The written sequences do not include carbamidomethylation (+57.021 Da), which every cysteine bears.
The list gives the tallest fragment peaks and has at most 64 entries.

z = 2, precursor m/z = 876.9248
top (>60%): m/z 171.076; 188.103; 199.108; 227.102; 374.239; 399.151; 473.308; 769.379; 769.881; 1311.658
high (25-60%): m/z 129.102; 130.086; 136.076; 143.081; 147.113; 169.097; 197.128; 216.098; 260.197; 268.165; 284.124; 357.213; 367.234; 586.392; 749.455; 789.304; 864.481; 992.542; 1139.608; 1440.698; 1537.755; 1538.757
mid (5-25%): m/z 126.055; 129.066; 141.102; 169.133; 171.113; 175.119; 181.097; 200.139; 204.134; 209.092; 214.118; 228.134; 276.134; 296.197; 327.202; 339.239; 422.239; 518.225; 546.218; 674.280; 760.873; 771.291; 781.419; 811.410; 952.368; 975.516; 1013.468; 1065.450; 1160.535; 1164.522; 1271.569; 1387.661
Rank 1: NTPEGDFQDYIVNLK (almost certain, 99%)
Molecular formula: C78H117N19O27; Theoretical neutral mass: 1751.8366 Da; Error: -0.9 ppm; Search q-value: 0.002; Organism: Aliivibrio salmonicida; Precursor neutral mass: 1751.835 Da; Termini: one end was not made by the enzyme; Stretches of unproven order: N1-T2, G5-D6
Annotation:
m/z 129.102: y1-H2O
m/z 130.086: y1-NH3
m/z 136.076: immonium Y
m/z 147.113: y1
m/z 171.113: internal TP-CO
m/z 181.097: internal TP-H2O
m/z 188.103: a2
m/z 199.108: internal TP
m/z 200.139: internal NL-CO
m/z 209.092: internal PE-H2O
m/z 214.118: internal VN
m/z 216.098: b2
m/z 227.102: internal PE
m/z 228.134: internal NL
m/z 260.197: y2
m/z 276.134: internal FQ
m/z 284.124: internal PEG
m/z 327.202: internal IVN
m/z 357.213: y3-NH3
m/z 374.239: y3
m/z 399.151: internal PEGD
m/z 473.308: y4
m/z 546.218: internal PEGDF
m/z 586.392: y5
m/z 674.280: internal PEGDFQ
m/z 749.455: y6
m/z 760.873: y13-NH3++
m/z 769.379: y13++
m/z 769.881: y13++ 13C
m/z 864.481: y7
m/z 975.516: y8-NH3
m/z 992.542: y8
m/z 1139.608: y9
m/z 1311.658: y11
m/z 1440.698: y12
m/z 1537.755: y13
m/z 1538.757: y13 13C

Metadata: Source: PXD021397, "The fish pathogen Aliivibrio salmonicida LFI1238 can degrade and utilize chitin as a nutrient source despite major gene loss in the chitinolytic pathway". Material from Aliivibrio salmonicida LFI1238 was analysed. Cleavage enzyme: trypsin. Mass spectrometer: Q Exactive. Fragmentation method: HCD.